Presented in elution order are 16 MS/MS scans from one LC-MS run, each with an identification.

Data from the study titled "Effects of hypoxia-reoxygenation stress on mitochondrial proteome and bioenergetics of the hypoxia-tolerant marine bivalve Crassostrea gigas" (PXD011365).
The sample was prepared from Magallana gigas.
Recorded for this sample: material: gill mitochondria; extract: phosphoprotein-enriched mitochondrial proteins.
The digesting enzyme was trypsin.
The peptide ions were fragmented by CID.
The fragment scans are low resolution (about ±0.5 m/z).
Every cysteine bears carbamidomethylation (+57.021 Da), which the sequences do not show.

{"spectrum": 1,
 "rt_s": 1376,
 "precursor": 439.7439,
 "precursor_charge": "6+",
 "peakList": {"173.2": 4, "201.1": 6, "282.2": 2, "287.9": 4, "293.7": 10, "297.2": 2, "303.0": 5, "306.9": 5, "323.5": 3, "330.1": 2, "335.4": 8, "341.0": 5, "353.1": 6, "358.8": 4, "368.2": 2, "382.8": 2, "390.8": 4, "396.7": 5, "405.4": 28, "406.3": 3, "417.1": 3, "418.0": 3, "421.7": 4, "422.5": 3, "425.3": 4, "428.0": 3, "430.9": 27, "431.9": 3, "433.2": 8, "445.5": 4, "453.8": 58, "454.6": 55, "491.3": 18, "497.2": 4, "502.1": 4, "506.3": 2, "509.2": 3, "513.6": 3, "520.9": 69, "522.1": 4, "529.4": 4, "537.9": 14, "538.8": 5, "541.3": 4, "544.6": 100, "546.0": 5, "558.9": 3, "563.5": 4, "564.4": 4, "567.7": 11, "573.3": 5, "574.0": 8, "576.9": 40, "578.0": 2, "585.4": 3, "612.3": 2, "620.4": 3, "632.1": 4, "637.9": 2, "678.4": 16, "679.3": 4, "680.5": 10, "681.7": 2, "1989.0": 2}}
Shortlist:
1. KAPASEKPPPAAEPPKEPAKPAEAPK (90%)
Elemental formula: C119H193N31O36 | Calculated mass: 2632.4225 Da
Marked peaks: y6 612.3, y6(2+) 306.9, y13(2+) 680.5, y15(3+) 520.9, y16(3+) 544.6, y17(3+) 576.9, b4 368.2, b8(2+) 405.4, b9(2+) 453.8, b10(3+) 335.4, b11(2+) 537.9, b12(2+) 573.3, y14-H2O(3+) or y14-NH3(3+) 491.3

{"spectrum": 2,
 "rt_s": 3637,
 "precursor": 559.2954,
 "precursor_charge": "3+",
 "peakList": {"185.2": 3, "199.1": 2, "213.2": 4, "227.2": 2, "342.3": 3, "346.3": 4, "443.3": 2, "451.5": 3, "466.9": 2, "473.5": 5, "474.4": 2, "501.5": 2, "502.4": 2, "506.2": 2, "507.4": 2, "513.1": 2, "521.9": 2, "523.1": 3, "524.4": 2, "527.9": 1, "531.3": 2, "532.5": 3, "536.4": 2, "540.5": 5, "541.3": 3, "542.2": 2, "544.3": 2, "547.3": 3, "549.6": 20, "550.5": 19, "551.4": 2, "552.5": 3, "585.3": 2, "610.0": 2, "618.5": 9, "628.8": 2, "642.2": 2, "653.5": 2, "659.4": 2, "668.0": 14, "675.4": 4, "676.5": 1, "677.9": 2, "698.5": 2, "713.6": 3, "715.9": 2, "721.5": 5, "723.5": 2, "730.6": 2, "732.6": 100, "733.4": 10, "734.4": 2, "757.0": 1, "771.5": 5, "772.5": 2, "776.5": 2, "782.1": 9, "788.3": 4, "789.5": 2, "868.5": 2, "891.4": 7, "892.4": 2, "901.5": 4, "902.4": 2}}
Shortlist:
1. IVEVNQLAYREEGR (85%)
Elemental formula: C72H118N22O24 | Calculated mass: 1674.8689 Da
Marked peaks: y10(2+) 618.5, y11(2+) 668.0, y12(2+) 732.6, y13(2+) 782.1, b2 213.2, b3 342.3, a2 185.2

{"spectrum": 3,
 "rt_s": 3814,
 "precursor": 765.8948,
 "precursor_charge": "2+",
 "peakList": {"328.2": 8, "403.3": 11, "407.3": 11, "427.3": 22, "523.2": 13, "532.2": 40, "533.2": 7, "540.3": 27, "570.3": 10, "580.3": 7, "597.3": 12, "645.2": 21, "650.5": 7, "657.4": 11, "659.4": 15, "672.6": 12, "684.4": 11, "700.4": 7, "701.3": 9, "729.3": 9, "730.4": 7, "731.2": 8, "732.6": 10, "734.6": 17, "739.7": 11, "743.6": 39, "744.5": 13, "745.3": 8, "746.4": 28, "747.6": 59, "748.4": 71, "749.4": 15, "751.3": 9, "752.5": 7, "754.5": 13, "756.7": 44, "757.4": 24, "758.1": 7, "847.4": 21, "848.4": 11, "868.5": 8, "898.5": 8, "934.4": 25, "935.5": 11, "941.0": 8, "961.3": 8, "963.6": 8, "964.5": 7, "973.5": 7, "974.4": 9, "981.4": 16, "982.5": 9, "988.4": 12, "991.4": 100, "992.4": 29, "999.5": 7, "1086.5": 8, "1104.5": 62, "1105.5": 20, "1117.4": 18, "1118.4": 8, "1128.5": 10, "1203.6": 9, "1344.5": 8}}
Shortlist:
1. NVNVLGSTTIENNR (99%)
Elemental formula: C62H107N21O24 | Calculated mass: 1529.7798 Da
Marked peaks: y3 403.3, y4 532.2, y5 645.2, y6 746.4, y7 847.4, y8 934.4, y9 991.4, y10 1104.5, y11 1203.6, y12(2+) 659.4, b3 328.2, b4 427.3, b5 540.3, b6 597.3, b7 684.4, b10 999.5, b11 1128.5, y6-NH3 729.3, y9-H2O 973.5, y9-NH3 974.4, y10-H2O 1086.5, y12-H2O(2+) 650.5, b5-NH3 523.2, b6-NH3 580.3, b9-H2O 868.5, b10-H2O 981.4, precursor-H2O(2+) 756.7, y4 M+1 533.2, y7 M+1 848.4, y8 M+1 935.5, y9 M+1 992.4, y10 M+1 1105.5

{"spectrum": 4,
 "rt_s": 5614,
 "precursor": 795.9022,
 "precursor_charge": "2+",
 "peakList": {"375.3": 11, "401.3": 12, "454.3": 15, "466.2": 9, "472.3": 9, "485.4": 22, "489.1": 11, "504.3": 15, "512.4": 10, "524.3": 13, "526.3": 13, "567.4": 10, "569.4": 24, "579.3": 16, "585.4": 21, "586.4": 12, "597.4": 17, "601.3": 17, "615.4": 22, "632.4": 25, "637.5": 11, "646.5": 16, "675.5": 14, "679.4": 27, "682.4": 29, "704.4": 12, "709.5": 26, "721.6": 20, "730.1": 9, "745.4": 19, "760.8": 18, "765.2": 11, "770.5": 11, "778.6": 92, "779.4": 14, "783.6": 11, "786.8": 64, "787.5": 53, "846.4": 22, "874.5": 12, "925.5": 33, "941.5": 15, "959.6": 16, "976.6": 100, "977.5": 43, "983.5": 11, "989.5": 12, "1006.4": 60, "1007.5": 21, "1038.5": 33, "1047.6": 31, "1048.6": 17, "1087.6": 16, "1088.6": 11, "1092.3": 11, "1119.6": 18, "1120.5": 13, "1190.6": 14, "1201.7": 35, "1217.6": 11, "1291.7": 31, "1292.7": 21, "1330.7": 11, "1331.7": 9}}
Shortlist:
1. WLTAICTLQENKN (99%)
Elemental formula: C69H111N19O22S | Calculated mass: 1589.7872 Da
Marked peaks: y3 375.3, y4 504.3, y5 632.4, y6 745.4, y8 1006.4, y9 1119.6, y10 1190.6, y11 1291.7, y11(2+) 646.5, b3 401.3, b4 472.3, b5 585.4, b8 959.6, b9 1087.6, b11 1330.7, y8-NH3 989.5, b4-H2O 454.3, b5-H2O 567.4, b8-H2O 941.5, y7 or b7 846.4, precursor-H2O(2+) 786.8, y8 M+1 1007.5, b9 M+1 1088.6, y9 M+1 1120.5, y11 M+1 1292.7, b11 M+1 1331.7

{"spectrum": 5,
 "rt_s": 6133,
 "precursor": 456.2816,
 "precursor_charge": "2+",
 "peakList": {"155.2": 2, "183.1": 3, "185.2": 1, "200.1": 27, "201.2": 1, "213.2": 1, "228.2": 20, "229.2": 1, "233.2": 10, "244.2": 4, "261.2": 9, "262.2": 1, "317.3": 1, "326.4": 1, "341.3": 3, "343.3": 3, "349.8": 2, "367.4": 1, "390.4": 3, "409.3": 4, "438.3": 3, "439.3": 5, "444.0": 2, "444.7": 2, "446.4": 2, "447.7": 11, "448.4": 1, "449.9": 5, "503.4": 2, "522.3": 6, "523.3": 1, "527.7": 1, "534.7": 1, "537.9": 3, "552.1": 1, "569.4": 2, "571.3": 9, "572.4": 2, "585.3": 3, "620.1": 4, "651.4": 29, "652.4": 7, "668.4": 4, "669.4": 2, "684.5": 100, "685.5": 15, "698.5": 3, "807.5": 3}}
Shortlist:
1. NILDIVPK (95%)
Elemental formula: C42H74N10O12 | Calculated mass: 910.5488 Da
Marked peaks: y2 244.2, y3 343.3, y5 571.3, y6 684.5, b2 228.2, b3 341.3, b5 569.4, b6 668.4, y7-H2O(2+) 390.4, b6-NH3 651.4, a2 200.1, precursor-H2O(2+) 447.7, y5 M+1 572.4, b6-NH3 M+1 652.4, b6 M+1 669.4, y6 M+1 685.5

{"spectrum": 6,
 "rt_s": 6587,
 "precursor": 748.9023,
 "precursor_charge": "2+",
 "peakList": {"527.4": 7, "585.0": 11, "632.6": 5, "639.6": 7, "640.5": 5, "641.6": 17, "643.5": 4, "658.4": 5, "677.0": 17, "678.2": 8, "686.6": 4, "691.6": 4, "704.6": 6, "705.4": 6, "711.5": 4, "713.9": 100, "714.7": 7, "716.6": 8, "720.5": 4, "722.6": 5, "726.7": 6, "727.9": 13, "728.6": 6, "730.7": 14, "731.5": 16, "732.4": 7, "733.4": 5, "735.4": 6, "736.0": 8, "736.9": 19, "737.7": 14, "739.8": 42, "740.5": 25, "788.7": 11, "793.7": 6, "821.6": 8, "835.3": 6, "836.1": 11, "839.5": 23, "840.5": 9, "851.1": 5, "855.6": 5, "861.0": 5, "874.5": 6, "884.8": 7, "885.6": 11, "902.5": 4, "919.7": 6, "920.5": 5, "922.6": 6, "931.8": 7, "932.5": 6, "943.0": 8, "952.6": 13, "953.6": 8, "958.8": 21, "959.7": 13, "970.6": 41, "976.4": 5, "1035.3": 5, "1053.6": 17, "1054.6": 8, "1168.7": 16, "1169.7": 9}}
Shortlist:
1. GSALDTLSNYLSKK (99%)
Elemental formula: C65H109N17O23 | Calculated mass: 1495.7882 Da
Marked peaks: y7 839.5, y8 952.6, y9 1053.6, y10 1168.7, y10(2+) 585.0, y11(2+) 641.6, y12(2+) 677.0, b7 658.4, y7-H2O 821.6, precursor-H2O(2+) 739.8, y7 M+1 840.5, y8 M+1 953.6, y9 M+1 1054.6, y10 M+1 1169.7

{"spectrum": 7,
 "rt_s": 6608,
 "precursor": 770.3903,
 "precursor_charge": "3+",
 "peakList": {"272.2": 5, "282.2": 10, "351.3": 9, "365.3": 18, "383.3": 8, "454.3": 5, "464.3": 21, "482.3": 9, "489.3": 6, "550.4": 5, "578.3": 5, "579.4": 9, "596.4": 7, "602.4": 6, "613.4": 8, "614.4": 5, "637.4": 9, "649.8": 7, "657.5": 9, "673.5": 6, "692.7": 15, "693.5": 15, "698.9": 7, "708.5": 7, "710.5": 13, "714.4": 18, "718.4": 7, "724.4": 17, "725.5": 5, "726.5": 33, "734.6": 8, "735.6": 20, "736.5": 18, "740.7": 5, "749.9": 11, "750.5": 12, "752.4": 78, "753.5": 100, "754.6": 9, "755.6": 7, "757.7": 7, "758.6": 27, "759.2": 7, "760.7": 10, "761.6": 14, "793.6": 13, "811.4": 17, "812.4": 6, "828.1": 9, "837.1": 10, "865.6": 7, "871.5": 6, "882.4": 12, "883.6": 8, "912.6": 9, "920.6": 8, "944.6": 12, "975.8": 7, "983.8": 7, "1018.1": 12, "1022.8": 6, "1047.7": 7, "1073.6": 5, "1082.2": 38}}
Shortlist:
1. LENLIDKTEELEASSSQFQK (99%)
Elemental formula: C99H161N25O38 | Calculated mass: 2308.1434 Da
Marked peaks: y4 550.4, y5 637.4, y6 724.4, y7 811.4, y8 882.4, y16(2+) 920.6, b8(2+) 464.3, b11(2+) 649.8, b12(2+) 714.4, b13(2+) 749.9, b14(2+) 793.6, b15(2+) 837.1, b17(2+) 944.6, b18(2+) 1018.1, b19(2+) 1082.2, b15-H2O(2+) 828.1, y6 M+1 725.5, y7 M+1 812.4

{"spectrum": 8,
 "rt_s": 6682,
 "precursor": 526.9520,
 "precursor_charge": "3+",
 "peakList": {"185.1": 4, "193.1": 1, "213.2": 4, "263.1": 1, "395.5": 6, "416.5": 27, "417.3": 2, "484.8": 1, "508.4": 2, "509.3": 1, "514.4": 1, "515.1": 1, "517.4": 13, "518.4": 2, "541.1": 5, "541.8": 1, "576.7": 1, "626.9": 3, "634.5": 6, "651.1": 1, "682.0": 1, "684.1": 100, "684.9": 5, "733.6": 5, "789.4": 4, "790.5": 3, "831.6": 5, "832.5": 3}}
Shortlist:
1. LVVDEEFLPFKDK (99%)
Elemental formula: C75H115N15O22 | Calculated mass: 1577.8341 Da
Marked peaks: y11(2+) 684.1, y12(2+) 733.6, b2 213.2, b7(2+) 416.5, a2 185.1

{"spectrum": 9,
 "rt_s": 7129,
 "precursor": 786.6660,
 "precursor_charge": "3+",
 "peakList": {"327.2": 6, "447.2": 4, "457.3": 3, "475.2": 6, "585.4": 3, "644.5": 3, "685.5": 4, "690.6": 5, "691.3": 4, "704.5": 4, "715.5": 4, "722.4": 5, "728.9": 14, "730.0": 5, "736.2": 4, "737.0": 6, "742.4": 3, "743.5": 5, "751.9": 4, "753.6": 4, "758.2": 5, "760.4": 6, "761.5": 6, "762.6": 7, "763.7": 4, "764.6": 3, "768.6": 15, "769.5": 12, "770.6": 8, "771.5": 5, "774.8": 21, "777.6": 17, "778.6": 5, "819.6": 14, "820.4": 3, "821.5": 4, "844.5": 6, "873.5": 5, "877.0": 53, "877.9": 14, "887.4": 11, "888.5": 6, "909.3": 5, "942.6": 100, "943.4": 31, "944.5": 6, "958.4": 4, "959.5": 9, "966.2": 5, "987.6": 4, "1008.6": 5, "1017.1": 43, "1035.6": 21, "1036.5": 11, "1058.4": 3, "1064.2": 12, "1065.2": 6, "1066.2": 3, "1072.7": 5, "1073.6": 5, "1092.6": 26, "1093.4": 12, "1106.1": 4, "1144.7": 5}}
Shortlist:
1. SSGGWMDDDDDEVKFLEQER (99%)
Elemental formula: C98H144N26O40S | Calculated mass: 2356.9754 Da
Marked peaks: y6 821.5, y11(2+) 704.5, y13(2+) 819.6, y14(2+) 877.0, y15(2+) 942.6, y16(2+) 1035.6, y17(2+) 1064.2, y18(3+) 728.9, b5 475.2, b5-H2O 457.3, y18(2+) or b19(2+) 1092.6

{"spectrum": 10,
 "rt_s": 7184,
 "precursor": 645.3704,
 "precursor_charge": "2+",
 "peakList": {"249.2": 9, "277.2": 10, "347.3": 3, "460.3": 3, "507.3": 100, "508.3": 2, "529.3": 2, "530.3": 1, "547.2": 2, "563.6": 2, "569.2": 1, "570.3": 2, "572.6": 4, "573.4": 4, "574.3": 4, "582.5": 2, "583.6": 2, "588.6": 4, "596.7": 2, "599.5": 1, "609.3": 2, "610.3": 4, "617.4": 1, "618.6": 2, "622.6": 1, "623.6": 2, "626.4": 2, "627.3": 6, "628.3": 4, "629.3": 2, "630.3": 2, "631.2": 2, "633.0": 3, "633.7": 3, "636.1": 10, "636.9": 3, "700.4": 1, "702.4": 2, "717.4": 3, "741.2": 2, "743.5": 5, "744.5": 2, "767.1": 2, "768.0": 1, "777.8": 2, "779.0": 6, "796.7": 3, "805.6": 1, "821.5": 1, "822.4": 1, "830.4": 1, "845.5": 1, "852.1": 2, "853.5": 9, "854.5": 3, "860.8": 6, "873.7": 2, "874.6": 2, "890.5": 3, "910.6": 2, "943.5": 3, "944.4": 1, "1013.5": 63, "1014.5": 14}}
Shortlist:
1. LYPDVELLSLK (99%)
Elemental formula: C61H100N12O18 | Calculated mass: 1288.7279 Da
Marked peaks: y3 347.3, y4 460.3, y5 573.4, y9 1013.5, y9(2+) 507.3, b2 277.2, b6 717.4, b8 943.5, a2 249.2, b8 M+1 944.4, y9 M+1 1014.5

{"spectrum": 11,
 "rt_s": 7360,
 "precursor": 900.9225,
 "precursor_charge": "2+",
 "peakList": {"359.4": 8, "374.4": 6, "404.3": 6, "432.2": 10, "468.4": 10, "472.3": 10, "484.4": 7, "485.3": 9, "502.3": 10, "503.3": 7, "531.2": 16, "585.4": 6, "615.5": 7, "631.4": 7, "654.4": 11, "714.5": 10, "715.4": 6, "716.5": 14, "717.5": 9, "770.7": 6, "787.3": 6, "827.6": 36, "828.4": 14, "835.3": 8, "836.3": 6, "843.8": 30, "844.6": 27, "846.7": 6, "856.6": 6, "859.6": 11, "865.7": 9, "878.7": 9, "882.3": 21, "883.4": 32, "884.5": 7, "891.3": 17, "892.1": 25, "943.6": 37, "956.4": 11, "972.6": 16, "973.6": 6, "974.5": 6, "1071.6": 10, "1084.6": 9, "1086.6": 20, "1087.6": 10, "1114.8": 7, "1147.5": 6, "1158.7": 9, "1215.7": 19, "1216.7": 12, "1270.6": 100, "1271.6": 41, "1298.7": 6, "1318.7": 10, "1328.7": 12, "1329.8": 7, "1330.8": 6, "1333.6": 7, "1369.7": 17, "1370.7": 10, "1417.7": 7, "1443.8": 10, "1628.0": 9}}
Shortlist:
1. CDGVVPNEFEWPVPR (90%)
Elemental formula: C81H117N21O24S | Calculated mass: 1799.8301 Da
Marked peaks: y4 468.4, y5 654.4, y10 1270.6, y11 1369.7, b4 432.2, b5 531.2, b10 1147.5, b11 1333.6, a4 404.3, precursor-H2O(2+) 892.1, y10 M+1 1271.6, y11 M+1 1370.7

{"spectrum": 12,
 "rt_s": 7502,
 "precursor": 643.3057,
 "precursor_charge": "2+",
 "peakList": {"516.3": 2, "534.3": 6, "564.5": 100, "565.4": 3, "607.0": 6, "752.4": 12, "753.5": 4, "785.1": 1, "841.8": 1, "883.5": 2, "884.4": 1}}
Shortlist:
1. SAPFMPDAFFR (90%)
Elemental formula: C61H84N14O15S | Calculated mass: 1284.5961 Da
Marked peaks: y6 752.4, y7 883.5, y9(2+) 564.5, b5 534.3, b5-H2O 516.3, y6 M+1 753.5, y7 M+1 884.4

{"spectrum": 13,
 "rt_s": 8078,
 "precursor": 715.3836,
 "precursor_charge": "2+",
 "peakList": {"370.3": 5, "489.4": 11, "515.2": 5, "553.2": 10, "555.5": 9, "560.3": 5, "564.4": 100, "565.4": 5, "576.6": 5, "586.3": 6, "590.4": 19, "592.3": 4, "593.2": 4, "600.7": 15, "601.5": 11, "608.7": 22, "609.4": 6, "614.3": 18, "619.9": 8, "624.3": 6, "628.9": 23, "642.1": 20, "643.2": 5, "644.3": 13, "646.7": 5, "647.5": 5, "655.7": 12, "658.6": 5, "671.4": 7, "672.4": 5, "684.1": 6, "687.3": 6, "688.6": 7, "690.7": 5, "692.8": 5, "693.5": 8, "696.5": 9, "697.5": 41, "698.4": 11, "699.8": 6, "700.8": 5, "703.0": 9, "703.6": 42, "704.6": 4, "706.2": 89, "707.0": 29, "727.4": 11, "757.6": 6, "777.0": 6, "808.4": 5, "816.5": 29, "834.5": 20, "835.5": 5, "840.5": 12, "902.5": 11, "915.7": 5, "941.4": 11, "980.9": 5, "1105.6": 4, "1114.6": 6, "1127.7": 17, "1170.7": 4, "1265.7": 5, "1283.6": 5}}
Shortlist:
1. (ac)-MEPDVILTQTIK (99%)
Elemental formula: C63H108N14O21S | Calculated mass: 1428.7534 Da
Marked peaks: y4 489.4, y5 590.4, y6 703.6, y7 816.5, y8 915.7, y10 1127.7, y10(2+) 564.4, y11(2+) 628.9, b4 515.2, b5 614.3, b6 727.4, b7 840.5, b8 941.4, b10 1170.7, b11 1283.6, y10-H2O(2+) 555.5, b11-H2O 1265.7, a5 586.3, precursor-H2O(2+) 706.2, y6 M+1 704.6

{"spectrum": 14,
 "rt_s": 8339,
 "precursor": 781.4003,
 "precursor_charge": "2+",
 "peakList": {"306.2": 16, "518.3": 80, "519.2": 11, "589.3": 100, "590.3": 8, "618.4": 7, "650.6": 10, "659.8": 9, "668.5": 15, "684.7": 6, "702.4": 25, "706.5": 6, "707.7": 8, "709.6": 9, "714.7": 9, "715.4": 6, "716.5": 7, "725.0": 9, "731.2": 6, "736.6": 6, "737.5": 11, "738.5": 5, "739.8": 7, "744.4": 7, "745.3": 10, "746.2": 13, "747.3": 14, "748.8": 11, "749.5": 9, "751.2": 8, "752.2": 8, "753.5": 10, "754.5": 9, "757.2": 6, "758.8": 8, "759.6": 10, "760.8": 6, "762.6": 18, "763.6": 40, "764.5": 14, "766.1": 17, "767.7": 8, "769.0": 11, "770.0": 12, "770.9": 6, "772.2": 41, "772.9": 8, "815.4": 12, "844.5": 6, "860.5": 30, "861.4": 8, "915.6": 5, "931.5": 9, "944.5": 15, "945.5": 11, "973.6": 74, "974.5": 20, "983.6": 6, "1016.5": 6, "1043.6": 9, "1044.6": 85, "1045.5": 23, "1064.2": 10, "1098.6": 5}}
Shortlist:
1. FLEEVELLAPDMR (99%)
Elemental formula: C70H112N16O22S | Calculated mass: 1560.7858 Da
Marked peaks: y2 306.2, y4 518.3, y5 589.3, y6 702.4, y7 815.4, y8 944.5, y9 1043.6, b4 519.2, b5 618.4, b6 747.3, b7 860.5, b8 973.6, b9 1044.6, a9 1016.5, precursor-H2O(2+) 772.2, b7 M+1 861.4, y8 M+1 945.5, b8 M+1 974.5, b9 M+1 1045.5

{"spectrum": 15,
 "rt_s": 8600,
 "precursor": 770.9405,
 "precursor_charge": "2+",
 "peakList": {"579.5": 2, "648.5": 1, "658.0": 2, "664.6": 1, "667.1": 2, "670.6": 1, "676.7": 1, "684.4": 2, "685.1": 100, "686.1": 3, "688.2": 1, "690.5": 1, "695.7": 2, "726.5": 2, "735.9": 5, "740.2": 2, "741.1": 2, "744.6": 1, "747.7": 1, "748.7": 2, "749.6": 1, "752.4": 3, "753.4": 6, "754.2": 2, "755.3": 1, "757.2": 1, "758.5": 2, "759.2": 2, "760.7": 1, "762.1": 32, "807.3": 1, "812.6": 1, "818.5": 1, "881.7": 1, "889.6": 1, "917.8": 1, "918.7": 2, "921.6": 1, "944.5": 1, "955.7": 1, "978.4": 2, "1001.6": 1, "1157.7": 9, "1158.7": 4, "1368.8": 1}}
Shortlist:
1. ATPNPLEQFVLLAK (90%)
Elemental formula: C72H117N17O20 | Calculated mass: 1539.8661 Da
Marked peaks: y10 1157.7, y10(2+) 579.5, y12(2+) 685.1, y13(2+) 735.9, precursor-H2O(2+) 762.1, y10 M+1 1158.7

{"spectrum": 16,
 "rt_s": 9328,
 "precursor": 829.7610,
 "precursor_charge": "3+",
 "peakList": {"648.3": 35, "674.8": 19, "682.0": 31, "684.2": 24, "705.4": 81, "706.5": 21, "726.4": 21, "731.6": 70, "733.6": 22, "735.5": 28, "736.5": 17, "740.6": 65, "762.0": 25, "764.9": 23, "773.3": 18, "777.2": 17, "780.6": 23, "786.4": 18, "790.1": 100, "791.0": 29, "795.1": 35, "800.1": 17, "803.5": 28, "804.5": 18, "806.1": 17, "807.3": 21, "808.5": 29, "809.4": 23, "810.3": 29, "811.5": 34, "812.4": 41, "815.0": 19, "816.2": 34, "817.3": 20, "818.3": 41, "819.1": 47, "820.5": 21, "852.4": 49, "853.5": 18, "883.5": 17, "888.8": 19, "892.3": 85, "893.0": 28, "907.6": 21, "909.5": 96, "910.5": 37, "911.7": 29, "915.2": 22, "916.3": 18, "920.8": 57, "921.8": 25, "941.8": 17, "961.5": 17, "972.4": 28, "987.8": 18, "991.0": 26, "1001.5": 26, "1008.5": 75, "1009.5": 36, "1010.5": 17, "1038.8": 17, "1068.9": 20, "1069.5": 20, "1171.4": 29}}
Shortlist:
1. IPGIHVYGDPLMSVVGFGPAEGFK (90%)
Elemental formula: C117H175N27O31S | Calculated mass: 2486.2668 Da
Marked peaks: y6 648.3, y7 705.4, y8 852.4, y9 909.5, y10 1008.5, b14(2+) 740.6, b15(2+) 790.1, b16(2+) 818.3, b17(2+) 892.3, b18(2+) 920.8, y7 M+1 706.5, y8 M+1 853.5, y9 M+1 910.5, y10 M+1 1009.5